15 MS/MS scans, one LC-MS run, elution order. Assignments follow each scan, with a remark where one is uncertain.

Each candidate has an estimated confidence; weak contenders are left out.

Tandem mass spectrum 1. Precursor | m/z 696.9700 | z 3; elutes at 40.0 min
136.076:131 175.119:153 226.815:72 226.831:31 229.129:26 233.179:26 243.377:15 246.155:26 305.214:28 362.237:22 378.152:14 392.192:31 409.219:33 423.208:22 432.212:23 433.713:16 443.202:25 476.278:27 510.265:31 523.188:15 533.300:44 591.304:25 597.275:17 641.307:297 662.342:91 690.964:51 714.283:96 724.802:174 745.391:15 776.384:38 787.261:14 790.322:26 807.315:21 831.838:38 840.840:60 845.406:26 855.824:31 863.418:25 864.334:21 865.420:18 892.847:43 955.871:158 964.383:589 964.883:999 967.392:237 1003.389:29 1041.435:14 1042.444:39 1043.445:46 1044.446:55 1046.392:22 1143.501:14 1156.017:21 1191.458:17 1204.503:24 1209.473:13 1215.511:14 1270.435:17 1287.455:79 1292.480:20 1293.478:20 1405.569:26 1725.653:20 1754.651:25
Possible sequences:
1. [+304.2071]-GNGENSYGGNGDMTYAR + a sodium ion in place of a proton (+21.982 Da) (site open) [highly likely, 90%]
Fragment matches: imm Y 136.076, y1 175.119, y2-NH3 229.129, y2 246.155, tag ion 305.214, b1 362.237, y3-NH3 392.192, y3 409.219, b2 476.278, y4 510.265, b3 533.300, y5 641.307, b4 662.342, precursor-H2O(3+) 690.964, y13(2+) 714.283, b5 776.384, y15(2+) 807.315, b6-H2O 845.406, y16-NH3(2+) 855.824, b6 863.418, y16(2+) 864.334, y10-NH3 1046.392

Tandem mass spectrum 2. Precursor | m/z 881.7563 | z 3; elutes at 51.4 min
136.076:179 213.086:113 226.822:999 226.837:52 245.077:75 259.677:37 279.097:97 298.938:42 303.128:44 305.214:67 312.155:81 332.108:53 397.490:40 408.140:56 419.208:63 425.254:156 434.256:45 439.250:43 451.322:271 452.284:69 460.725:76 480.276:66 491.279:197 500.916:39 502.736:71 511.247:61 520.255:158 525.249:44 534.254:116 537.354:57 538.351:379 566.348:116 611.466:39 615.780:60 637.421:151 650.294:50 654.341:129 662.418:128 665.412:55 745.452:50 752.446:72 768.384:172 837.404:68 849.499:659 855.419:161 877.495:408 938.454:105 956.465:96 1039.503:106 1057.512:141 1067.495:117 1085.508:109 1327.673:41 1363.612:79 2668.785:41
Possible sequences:
1. [+304.2071]-ADYNSTTYDESS[+27.9949]QPDVSK[+304.2071] [less likely, 30%]
2. [+304.2071]-ADYNSTTYDES[+27.9949]SQPDVSK[+304.2071] [less likely, 30%]
3. [+304.2071]-ADYNSTT[+27.9949]YDESSQPDVSK[+304.2071] [less likely, 25%]
4. something unlisted [less likely, 15%]
These differ only in where the modification sits.
Fragment matches for the leading candidate: imm Y 136.076, int(PD) 213.086, int(DE) 245.077, int(DY) 279.097, int(NST) 303.128, tag ion 305.214, int(PDV) 312.155, int(DES) 332.108, int(YDE) 408.140, y5(2+) 425.254, y1 451.322, y6-H2O(2+) 480.276, b2 491.279, y2 538.351, y3 637.421, b3 654.341, y4 752.446, b4 768.384, b5-H2O 837.404, y5 849.499, b5 855.419, b6 956.465, b7-H2O 1039.503, b7 1057.512

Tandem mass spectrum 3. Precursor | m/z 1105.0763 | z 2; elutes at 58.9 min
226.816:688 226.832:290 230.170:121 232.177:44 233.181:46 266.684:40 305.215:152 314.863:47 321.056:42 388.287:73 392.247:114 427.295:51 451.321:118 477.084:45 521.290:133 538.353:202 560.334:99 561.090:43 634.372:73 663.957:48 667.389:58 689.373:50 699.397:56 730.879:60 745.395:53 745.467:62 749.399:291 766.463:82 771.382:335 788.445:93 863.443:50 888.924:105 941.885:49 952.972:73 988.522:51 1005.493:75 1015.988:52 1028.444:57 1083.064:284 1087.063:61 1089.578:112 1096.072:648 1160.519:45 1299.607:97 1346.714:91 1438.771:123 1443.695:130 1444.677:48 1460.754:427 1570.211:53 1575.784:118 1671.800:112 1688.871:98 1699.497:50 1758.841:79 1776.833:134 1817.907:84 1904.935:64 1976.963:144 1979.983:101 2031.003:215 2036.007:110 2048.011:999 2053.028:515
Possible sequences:
1. [+304.2071]-SELDNGTVTAEVESK[+304.2071] with a sodium ion in place of a proton (+21.982 Da) (unlocalised) [highly likely, 90%]
Fragment matches: tag ion 305.215, b1 392.247, y1 451.321, b2 521.290, y2 538.353, b3 634.372, y3 667.389, y11(2+) 730.879, b4 749.399, y4 766.463, b5 863.443, y6 988.522, y7 1089.578, precursor-H2O(2+) 1096.072, y10 1346.714, b11 1443.695, y11 1460.754, y12 1575.784, b13 1671.800, y13 1688.871, b14 1758.841, y14 1817.907

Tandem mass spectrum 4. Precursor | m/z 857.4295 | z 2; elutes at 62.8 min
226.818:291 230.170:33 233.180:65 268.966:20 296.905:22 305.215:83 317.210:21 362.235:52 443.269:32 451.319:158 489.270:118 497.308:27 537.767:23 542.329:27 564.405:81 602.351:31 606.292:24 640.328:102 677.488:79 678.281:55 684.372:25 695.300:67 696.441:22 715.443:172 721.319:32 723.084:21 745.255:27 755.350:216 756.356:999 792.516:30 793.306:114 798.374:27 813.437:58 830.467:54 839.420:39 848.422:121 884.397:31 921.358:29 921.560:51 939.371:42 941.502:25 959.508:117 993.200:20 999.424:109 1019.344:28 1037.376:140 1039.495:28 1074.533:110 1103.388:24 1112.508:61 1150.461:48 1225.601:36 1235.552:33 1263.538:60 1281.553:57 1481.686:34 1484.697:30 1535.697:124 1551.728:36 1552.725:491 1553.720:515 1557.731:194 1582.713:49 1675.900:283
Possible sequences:
1. [+304.2071]-GYDDEDILK[+304.2071], carrying a calcium ion in place of two protons (+37.947 Da) at an undetermined site [highly likely, 90%]
Fragment matches: tag ion 305.215, b1 362.235, y1 451.319, a2 497.308, y6(2+) 537.767, y2 564.405, b3 640.328, y3 677.488, b4 755.350, y4-NH3 813.437, y4 830.467, precursor-H2O(2+) 848.422, b5 884.397, y5-H2O 941.502, y5 959.508, b6 1037.376, y6 1074.533, b7 1150.461, a8 1235.552, b8 1263.538

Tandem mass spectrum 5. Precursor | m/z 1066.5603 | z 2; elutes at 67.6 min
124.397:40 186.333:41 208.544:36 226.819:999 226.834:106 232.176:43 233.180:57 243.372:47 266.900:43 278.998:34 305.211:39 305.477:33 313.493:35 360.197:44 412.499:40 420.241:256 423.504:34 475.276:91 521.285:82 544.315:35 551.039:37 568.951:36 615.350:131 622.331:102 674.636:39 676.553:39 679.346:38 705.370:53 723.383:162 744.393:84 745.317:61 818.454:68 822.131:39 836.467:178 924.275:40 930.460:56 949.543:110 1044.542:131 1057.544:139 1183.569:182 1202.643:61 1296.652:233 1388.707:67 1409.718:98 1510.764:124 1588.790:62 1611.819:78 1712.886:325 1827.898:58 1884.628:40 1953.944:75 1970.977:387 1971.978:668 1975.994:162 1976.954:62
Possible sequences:
1. [+304.2071]-DTTTIID[-18.0106]GVGEEAAIQGR [highly likely, 85%]
2. something unlisted [less likely, 15%]
Precursor error: -1.0 ppm
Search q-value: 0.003
Fragment matches: tag ion 305.211, y3 360.197, b1 420.241, b2 521.285, y5 544.315, y6 615.350, b3 622.331, y14(2+) 705.370, b4 723.383, y7 744.393, b5-H2O 818.454, b5 836.467, y9 930.460, b6 949.543, precursor-H2O(2+) 1057.544, y12 1183.569, b9 1202.643, y13 1296.652, b11 1388.707, y14 1409.718, y15 1510.764, b13 1588.790, y16 1611.819, y17 1712.886

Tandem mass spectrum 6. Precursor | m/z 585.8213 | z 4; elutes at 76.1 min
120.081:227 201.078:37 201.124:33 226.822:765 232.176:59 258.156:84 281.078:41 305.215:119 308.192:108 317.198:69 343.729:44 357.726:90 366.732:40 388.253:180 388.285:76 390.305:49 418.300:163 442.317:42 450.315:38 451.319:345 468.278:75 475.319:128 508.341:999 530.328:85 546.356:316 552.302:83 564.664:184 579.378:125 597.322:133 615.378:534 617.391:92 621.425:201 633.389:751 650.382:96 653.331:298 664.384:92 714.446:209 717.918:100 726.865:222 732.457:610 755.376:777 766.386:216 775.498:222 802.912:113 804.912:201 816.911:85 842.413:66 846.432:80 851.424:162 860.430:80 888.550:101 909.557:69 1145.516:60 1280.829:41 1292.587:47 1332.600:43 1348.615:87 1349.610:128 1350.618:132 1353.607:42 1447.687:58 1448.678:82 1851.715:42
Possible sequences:
1. [+304.2071]-LGASVVGFSDSANTSLGK[+304.2071] + a sodium ion in place of a proton (+21.982 Da) (site open) [highly likely, 90%]
Fragment matches: imm F 120.081, int(SL) 201.124, tag ion 305.215, a1 390.305, b1 418.300, y1 451.319, b2 475.319, y2 508.341, b3 546.356, b4-H2O 615.378, y3 621.425, b4 633.389, y10(2+) 653.331, b5-H2O 714.446, y11(2+) 726.865, b5 732.457, y12(2+) 755.376, y13(2+) 804.912, b7 888.550

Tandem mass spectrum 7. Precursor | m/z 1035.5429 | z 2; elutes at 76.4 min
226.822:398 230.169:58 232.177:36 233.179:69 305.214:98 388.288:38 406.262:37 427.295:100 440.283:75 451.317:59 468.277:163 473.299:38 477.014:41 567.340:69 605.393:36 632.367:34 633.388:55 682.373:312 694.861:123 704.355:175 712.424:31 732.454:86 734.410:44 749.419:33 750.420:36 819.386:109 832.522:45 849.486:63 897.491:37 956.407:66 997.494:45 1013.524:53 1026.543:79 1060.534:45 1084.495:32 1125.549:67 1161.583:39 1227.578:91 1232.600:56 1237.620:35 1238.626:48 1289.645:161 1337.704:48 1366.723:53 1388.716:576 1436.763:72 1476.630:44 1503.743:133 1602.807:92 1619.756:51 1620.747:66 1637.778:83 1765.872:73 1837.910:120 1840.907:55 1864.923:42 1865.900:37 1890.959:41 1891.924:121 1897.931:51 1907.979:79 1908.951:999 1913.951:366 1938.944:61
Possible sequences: no peptide assigned

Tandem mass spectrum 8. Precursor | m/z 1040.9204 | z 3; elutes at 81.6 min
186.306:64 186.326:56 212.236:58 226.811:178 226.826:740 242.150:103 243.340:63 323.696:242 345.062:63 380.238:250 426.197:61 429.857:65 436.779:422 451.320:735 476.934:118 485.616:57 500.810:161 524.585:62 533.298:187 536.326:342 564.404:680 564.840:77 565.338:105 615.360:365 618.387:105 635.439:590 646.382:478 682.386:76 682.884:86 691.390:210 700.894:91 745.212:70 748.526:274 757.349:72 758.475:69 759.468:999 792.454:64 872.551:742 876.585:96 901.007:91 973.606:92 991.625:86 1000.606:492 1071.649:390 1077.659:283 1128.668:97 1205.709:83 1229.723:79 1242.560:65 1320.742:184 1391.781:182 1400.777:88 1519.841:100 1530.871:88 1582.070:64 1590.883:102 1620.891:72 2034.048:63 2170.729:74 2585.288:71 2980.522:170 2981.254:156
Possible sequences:
1. [+304.2071]-NNILLQAGTSTLAQAN[+0.9840]QSNQLALK[+304.2071] [highly likely, 90%]
2. [+304.2071]-NNILLQAGTSTLAQANQ[+0.9840]SNQLALK[+304.2071] [less likely, 10%]
These differ only in where the modification sits.
Precursor error: -1.3 ppm
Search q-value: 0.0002
Fragment matches for the leading candidate: int(LQ) 242.150, y1 451.320, b2 533.298, y2 564.404, a3 618.387, y3 635.439, b3 646.382, y4 748.526, b4 759.468, b5 872.551, y5 876.585, y6-NH3 973.606, b6 1000.606, b7 1071.649, y7 1077.659, b8 1128.668, y8 1205.709, b9 1229.723, y9 1320.742, y10 1391.781, b11-NH3 1400.777, y11 1519.841, b12 1530.871, y12 1590.883

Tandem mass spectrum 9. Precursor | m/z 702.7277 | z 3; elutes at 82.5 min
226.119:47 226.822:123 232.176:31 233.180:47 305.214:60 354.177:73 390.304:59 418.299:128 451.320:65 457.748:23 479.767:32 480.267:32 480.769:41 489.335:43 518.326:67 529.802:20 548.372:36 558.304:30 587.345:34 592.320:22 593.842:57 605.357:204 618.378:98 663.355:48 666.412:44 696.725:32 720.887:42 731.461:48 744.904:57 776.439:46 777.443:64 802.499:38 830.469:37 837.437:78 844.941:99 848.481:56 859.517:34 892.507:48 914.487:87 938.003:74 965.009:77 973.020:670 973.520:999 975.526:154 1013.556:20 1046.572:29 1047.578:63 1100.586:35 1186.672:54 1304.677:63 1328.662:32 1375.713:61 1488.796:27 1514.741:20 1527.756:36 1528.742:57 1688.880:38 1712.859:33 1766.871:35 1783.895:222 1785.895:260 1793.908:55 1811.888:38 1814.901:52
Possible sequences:
1. [+304.2071]-IAELAGFSVPENTK[+304.2071] plus a sodium ion in place of a proton (+21.982 Da), site not determined [highly likely, 90%]
Fragment matches: tag ion 305.214, a1 390.304, b1 418.299, y1 451.320, y5(2+) 457.748, b2 489.335, b3 618.378, y3 666.412, precursor-H2O(3+) 696.725, b4 731.461, y11(2+) 744.904, b5 802.499, y13(2+) 844.941, b6 859.517, y5 914.487, y6 1013.556, y7 1100.586, y9 1304.677, y10 1375.713, y11 1488.796, y13 1688.880

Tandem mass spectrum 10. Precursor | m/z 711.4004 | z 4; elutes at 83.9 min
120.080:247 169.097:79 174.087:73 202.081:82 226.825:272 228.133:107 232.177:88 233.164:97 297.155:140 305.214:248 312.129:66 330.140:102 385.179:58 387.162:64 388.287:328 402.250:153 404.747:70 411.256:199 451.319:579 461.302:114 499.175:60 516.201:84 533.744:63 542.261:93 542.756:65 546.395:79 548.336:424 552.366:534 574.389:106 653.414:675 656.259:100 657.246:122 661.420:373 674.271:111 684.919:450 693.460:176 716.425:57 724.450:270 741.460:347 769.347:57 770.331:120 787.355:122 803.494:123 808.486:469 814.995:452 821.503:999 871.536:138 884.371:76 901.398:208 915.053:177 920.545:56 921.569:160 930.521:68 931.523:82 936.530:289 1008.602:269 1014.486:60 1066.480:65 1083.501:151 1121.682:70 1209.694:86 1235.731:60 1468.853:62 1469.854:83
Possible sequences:
1. NSQGESALNLSLFLK[+304.2071]DPATTK[+304.2071] [almost certain, 99%]
Precursor error: -0.3 ppm
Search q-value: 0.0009
Fragment matches: imm F 120.080, int(PA) 169.097, a2 174.087, b2 202.081, int(LN) 228.133, tag ion 305.214, b3-H2O 312.129, b3 330.140, b4 387.162, y5-H2O(2+) 402.250, y5(2+) 411.256, y1 451.319, b5-NH3 499.175, b5 516.201, int(LK[+304.2071]) 546.395, int(K[+304.2071]D) 548.336, y2 552.366, y3 653.414, b7-H2O 656.259, b7-NH3 657.246, int(LK[+304.2071]D) 661.420, b7 674.271, y7(2+) 684.919, int(FLK[+304.2071]) 693.460, int(K[+304.2071]DPA) 716.425, y4 724.450, y8(2+) 741.460, b8-H2O 769.347, b8-NH3 770.331, b8 787.355, y5-H2O 803.494, int(FLK[+304.2071]D) 808.486, y9(2+) 814.995, y5 821.503, y10(2+) 871.536, b9-NH3 884.371, b9 901.398, y11(2+) 915.053, y6 936.530, b10 1014.486, b11-H2O 1083.501

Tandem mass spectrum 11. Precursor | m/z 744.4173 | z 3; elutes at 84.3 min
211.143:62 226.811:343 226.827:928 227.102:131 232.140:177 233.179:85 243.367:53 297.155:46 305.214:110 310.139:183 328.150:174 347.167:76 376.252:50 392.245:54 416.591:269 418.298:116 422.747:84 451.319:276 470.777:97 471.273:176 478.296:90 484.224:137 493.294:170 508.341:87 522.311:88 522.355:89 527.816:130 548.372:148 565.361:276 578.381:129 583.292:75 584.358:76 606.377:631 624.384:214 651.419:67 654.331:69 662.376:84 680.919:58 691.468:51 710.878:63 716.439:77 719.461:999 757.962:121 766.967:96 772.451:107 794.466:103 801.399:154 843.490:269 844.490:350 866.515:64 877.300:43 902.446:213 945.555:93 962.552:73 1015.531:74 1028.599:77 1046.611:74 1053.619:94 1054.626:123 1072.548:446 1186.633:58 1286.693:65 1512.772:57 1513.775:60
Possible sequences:
1. [+304.2071]-STILPETIGLTFAVHN[+0.9840]GR [almost certain, 99%]
Precursor error: +0.8 ppm
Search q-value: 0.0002
Fragment matches: y2 232.140, tag ion 305.214, int(PET-H2O) 310.139, int(PET) 328.150, y3 347.167, b1 392.245, y4 484.224, b2 493.294, a3 578.381, y5 583.292, b3 606.377, y6 654.331, a4 691.468, b4 719.461, y7 801.399, y8 902.446, b6 945.555, y9 1015.531, b7-H2O 1028.599, b7 1046.611, y10 1072.548, y12 1286.693, y14 1512.772, y14+i 1513.775

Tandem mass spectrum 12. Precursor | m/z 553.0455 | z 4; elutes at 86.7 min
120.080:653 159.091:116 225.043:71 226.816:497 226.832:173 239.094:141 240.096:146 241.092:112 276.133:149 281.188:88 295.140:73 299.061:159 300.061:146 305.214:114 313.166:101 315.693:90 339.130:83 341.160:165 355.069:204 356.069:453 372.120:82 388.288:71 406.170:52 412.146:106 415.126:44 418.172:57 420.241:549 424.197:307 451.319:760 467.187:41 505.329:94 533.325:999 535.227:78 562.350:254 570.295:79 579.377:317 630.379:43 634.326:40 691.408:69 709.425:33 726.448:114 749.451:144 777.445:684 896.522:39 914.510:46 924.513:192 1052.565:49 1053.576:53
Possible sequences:
1. [+304.2071]-DIPFFQQN[+0.9840]GMFQK[+304.2071] [highly likely, 85%]
2. something unlisted [less likely, 15%]
Precursor error: -0.3 ppm
Fragment matches: imm F 120.080, int(FQ) 276.133, tag ion 305.214, b1 420.241, y1 451.319, a2 505.329, b2 533.325, y2-NH3 562.350, y2 579.377, b3 630.379, y3-NH3 709.425, y3 726.448, a4 749.451, b4 777.445, a5 896.522, y5 914.510, b5 924.513, b6 1052.565, b6+i 1053.576

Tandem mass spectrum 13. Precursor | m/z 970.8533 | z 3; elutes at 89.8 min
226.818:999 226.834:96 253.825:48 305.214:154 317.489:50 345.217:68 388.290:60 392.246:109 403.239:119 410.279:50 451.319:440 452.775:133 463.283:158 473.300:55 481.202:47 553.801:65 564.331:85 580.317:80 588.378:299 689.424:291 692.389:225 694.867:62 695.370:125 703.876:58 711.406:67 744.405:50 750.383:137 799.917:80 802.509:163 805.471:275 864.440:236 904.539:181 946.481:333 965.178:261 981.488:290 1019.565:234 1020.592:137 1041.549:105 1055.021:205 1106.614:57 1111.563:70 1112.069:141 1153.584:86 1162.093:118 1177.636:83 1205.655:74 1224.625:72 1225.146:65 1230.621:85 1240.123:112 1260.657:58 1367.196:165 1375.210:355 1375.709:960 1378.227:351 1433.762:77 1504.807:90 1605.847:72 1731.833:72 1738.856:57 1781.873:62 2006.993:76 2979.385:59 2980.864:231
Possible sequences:
1. [+304.2071]-SATQLVDSAQTAVEYAFLTHK[+304.2071] + a sodium ion in place of a proton (+21.982 Da) (site open) [highly likely, 90%]
Fragment matches: tag ion 305.214, y3(2+) 345.217, b1 392.246, y1 451.319, b2 463.283, b3 564.331, y2 588.378, y3 689.424, b4 692.389, y4 802.509, b5 805.471, b6 904.539, precursor-NH3(3+) 965.178, b7 1019.565, b9 1177.636, y19(2+) 1224.625, b20(2+) 1230.621, y9 1433.762, y10 1504.807, y11 1605.847, y15 2006.993

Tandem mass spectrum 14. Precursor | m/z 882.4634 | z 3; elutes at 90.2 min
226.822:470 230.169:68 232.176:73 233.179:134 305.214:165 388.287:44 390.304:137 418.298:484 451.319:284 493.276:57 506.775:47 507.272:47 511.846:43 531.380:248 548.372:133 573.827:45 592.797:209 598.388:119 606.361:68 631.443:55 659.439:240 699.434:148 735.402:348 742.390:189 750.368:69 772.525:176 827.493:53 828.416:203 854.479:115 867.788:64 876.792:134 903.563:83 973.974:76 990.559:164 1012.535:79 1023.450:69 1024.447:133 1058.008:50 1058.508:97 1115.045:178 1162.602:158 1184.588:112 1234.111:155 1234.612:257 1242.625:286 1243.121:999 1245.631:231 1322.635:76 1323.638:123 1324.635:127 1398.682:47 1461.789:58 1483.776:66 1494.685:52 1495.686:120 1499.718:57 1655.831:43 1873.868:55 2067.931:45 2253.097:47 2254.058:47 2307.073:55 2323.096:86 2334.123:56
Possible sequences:
1. [+304.2071]-LIQLMNETVDGDYQTFK[+304.2071] with a sodium ion in place of a proton (+21.982 Da) (unlocalised) [highly likely, 90%]
Fragment matches: tag ion 305.214, a1 390.304, b1 418.298, y1 451.319, b2 531.380, y2 598.388, a3 631.443, b3 659.439, y3 699.434, y10(2+) 750.368, b4 772.525, y4 827.493, precursor-NH3(3+) 876.792, b5 903.563, y5 990.559, y15(2+) 1058.008, y15(2+)+i 1058.508, y7 1162.602, y9 1398.682, b10 1483.776, y10 1499.718, b12 1655.831, y13 1873.868

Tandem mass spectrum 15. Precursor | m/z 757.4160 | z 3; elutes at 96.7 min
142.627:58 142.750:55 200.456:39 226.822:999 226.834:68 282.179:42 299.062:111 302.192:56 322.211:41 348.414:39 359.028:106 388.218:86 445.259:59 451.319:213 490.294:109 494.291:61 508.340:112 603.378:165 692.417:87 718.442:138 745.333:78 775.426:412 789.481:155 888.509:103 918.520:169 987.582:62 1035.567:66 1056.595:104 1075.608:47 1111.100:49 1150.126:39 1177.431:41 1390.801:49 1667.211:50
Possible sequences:
1. [+304.2071]-NAIGDIVSMFEAN[-17.0265]GLK[+304.2071] [more likely than not, 70%]
2. something unlisted [less likely, 30%]
Fragment matches: y1 451.319, b2 490.294, b3 603.378, y4 718.442, b5 775.426, y5 789.481, b6 888.509, y6 918.520, b7 987.582, b8-H2O 1056.595

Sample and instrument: The proteins had been digested by trypsin. The spectra were recorded on Orbitrap Fusion Lumos.